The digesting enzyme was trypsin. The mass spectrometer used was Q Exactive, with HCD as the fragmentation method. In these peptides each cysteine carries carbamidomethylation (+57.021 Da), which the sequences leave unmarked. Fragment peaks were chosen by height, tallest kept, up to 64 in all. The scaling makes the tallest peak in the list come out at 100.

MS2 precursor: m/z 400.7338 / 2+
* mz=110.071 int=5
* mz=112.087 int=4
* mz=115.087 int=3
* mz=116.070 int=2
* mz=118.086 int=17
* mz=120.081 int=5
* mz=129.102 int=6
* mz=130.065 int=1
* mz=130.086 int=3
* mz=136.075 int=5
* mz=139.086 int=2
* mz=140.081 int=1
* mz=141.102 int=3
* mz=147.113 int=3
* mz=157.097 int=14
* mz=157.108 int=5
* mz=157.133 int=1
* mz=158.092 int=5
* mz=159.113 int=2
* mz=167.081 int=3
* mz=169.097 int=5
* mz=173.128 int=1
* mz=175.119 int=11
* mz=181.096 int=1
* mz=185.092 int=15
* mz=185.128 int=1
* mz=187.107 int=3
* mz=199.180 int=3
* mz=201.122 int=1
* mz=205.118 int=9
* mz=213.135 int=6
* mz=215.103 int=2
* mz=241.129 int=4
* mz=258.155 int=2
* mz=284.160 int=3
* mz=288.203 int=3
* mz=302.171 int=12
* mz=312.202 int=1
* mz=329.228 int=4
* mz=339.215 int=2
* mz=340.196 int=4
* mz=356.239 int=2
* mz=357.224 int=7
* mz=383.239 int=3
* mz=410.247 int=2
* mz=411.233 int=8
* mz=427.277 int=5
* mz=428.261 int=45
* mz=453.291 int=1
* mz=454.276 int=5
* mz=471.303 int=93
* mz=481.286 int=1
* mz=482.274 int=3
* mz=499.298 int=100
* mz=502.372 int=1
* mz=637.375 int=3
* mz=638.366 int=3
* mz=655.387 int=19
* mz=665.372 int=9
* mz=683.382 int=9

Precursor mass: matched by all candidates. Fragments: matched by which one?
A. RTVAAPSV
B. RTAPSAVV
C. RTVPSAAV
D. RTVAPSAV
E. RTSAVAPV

RTVAAPSV, listed as A.

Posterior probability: 0.99
What each peak is:
  112.087 imm(R-NH3)
  118.086 y1
  141.102 int(AP-CO)
  157.097 int(PS-CO)
  167.081 int(PS-H2O)
  169.097 int(AP)
  173.128 int(TV-CO)
  185.092 int(PS)
  187.107 y2-H2O
  201.122 int(TV)
  205.118 y2
  241.129 b2-NH3
  258.155 b2
  284.160 y3-H2O
  302.171 y3
  329.228 a3
  339.215 b3-H2O
  340.196 b3-NH3
  357.224 b3
  410.247 b4-H2O
  411.233 b4-NH3
  428.261 b4
  471.303 a5
  481.286 b5-H2O
  482.274 b5-NH3
  499.298 b5
  655.387 a7
  665.372 b7-H2O
  683.382 b7